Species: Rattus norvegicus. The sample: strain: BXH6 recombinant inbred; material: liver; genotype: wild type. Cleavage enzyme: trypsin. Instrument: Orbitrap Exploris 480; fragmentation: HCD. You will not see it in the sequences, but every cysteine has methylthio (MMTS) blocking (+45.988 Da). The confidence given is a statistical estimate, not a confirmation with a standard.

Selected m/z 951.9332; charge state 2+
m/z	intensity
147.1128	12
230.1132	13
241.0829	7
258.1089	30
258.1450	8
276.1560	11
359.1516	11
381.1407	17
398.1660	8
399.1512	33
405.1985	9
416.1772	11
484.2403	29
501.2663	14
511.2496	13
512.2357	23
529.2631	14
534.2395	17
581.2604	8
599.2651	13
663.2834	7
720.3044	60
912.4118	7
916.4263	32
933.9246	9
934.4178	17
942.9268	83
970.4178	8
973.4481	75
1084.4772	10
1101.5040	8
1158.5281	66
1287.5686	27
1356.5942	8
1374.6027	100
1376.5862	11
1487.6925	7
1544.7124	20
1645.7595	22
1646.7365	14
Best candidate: QETGISEGQGPVGEEEEK - 99%
PTMs: none
Chemical formula: C77H123N21O35
Precursor mass error: +1.5 ppm
Backbone bonds with an ion: 15 of 17
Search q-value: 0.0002
Observed mass: 1901.852 Da
Residues whose order the peaks leave open: Q1-E2, P11-V12
Assigned peaks:
  147.11 y1
  276.16 y2
  405.20 y3
  534.24 y4
  663.28 y5
  720.30 y6
  916.43 y8
  973.45 y9
  1101.50 y10
  1158.53 y11
  1287.57 y12
  1374.60 y13
  1487.69 y14
  1544.71 y15
  1645.76 y16
  258.11 b2
  359.15 b3
  416.18 b4
  529.26 b5
  258.15 y2-H2O
  1356.59 y13-H2O
  241.08 b2-NH3
  398.17 b4-H2O
  399.15 b4-NH3
  511.25 b5-H2O
  512.24 b5-NH3
  599.27 b6-NH3
  912.41 b9-H2O
  970.42 b10-NH3
  230.11 a2
  501.27 a5
  942.93 p-H2O++